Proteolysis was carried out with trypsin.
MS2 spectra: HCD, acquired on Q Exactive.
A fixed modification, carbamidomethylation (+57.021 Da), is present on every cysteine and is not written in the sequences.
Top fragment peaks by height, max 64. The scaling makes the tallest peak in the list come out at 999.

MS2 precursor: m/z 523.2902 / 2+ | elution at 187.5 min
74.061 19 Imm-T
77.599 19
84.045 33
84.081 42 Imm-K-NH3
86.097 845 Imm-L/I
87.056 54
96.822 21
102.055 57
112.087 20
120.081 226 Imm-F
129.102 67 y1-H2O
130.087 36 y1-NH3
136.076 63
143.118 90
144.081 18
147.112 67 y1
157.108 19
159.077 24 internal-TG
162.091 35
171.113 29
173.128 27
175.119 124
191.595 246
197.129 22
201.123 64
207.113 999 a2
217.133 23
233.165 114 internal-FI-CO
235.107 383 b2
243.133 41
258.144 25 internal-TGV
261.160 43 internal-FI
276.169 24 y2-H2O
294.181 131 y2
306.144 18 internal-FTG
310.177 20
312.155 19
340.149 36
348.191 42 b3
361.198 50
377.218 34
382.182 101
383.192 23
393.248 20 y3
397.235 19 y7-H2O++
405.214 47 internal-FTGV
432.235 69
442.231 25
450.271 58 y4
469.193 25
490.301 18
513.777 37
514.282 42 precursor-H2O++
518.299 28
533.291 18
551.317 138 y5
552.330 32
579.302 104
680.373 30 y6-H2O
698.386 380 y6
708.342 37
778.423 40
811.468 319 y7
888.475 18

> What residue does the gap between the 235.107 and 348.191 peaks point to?
The spacing comes out at 113.084. That corresponds to leucine or isoleucine (L/I), residue mass 113.084.

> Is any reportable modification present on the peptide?
No modification to report.

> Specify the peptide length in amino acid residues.
Number of residues: 9.

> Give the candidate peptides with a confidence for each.
SFIFTGVFK
Certainty: confident, 99%

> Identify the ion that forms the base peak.
The peak at m/z 207.113 is the ion a2, which here means the first 2 residues (SF), charge 1+, minus CO.

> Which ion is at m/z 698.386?
The peak at m/z 698.386 is y6: the last 6 residues (FTGVFK), charge 1+.

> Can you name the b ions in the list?
b2 and b3.

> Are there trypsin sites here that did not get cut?
Zero missed sites.